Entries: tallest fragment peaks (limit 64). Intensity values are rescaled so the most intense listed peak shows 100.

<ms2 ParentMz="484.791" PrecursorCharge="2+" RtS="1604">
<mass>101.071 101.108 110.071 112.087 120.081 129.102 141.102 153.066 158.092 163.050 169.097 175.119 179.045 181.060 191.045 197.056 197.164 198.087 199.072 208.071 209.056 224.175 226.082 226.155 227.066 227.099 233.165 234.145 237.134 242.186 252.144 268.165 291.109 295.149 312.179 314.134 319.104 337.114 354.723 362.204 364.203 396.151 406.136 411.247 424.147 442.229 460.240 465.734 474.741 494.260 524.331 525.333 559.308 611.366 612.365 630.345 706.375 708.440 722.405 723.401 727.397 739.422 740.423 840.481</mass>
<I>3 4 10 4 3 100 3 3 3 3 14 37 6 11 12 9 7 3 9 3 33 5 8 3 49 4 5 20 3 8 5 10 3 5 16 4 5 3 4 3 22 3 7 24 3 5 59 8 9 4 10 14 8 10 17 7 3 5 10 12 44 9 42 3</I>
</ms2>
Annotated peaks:
234.145: y2
460.240: y4
559.308: y5
630.345: y6
727.397: y7
364.203: y7²⁺
840.481: y8
242.186: b2
129.102: y1-H2O
442.229: y4-H2O
224.175: b2-H2O
101.108: a1
268.165: int(PAV)
314.134: int(PES)
494.260: int(PAVPE)
Potential peptides:
- KLPAVPESK (99%)
Elemental formula: C44H77N11O13 | Theoretical neutral mass: 967.5702 Da | Explained intensity: 39% | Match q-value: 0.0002 | Protein match: Large ribosomal subunit protein uL30 (RpL7, P32100) | Protein positions: 13-21 | Organism: Drosophila melanogaster | Precursor neutral mass: 967.567 Da

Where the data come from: Derived from Drosophila melanogaster. Digestion of the proteins employed trypsin. Fragmentation was carried out by HCD, with Q Exactive as the instrument.